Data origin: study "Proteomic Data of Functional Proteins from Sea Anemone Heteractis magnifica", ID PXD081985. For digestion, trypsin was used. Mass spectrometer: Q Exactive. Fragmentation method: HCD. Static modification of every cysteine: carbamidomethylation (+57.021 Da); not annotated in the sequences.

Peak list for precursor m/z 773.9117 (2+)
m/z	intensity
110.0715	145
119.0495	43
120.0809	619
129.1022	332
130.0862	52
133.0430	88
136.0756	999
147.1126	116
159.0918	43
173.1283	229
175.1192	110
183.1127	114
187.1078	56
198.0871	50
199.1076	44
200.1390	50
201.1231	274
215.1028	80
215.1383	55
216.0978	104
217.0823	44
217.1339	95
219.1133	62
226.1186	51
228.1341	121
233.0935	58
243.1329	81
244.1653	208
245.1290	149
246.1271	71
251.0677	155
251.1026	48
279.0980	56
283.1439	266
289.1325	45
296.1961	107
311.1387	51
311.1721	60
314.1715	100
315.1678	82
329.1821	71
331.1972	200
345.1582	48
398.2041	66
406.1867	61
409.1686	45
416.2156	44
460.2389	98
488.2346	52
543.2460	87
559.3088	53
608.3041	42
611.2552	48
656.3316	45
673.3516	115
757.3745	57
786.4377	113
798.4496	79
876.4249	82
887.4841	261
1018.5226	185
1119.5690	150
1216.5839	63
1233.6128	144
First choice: ISLNTMTLNVESPK (confidence 0.99)
Monoisotopic mass: 1545.8072 Da; Mass error: +1.0 ppm; Intensity explained: 42%; Precursor neutral mass: 1545.809 Da
Peak annotations: 147.1126: y1 | 244.1653: y2 | 331.1972: y3 | 460.2389: y4 | 559.3088: y5 | 673.3516: y6 | 786.4377: y7 | 887.4841: y8 | 1018.5226: y9 | 1119.5690: y10 | 1233.6128: y11 | 201.1231: b2 | 129.1022: y1-H2O | 130.0862: y1-NH3 | 314.1715: y3-NH3 | 1216.5839: y11-NH3 | 608.3041: y11-H2O²⁺ | 183.1127: b2-H2O | 296.1961: b3-H2O | 173.1283: a2 | 311.1721: internal-LNT-H2O | 315.1678: internal-SLN | 329.1821: internal-LNT | 416.2156: internal-SLNT